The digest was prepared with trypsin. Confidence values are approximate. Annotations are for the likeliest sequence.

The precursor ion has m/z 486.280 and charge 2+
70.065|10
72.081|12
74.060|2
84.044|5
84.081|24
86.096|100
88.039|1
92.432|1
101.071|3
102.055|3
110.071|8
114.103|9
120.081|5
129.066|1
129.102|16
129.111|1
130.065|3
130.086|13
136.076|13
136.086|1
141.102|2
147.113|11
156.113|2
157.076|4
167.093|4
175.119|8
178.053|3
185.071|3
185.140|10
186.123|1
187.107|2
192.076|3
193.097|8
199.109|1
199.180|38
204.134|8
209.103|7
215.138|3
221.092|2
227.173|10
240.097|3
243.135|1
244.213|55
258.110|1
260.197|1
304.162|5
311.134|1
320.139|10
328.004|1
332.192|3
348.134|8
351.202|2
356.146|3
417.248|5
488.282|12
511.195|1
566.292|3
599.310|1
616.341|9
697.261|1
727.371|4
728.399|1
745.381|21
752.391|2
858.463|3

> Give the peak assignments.
84.04 imm(E-H2O); 86.10 imm(L/I); 101.07 imm(Q); 102.06 imm(E); 175.12 y1; 199.18 a2; 215.14 int(LE-CO); 227.17 b2; 240.10 int(EQ-H2O); 243.14 int(LE); 258.11 int(EQ); 304.16 y2; 417.25 y3; 488.28 y4; 599.31 y5-NH3; 616.34 y5; 727.37 y6-H2O; 745.38 y6; 858.46 y7

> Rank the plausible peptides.
LLEQAIER [firm, 99%]

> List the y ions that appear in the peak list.
y1, y2, y3, y4, y5, y6 and y7.

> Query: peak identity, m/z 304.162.
m/z 304.162 is due to y2, that is, the last 2 residues (ER), charge 1+.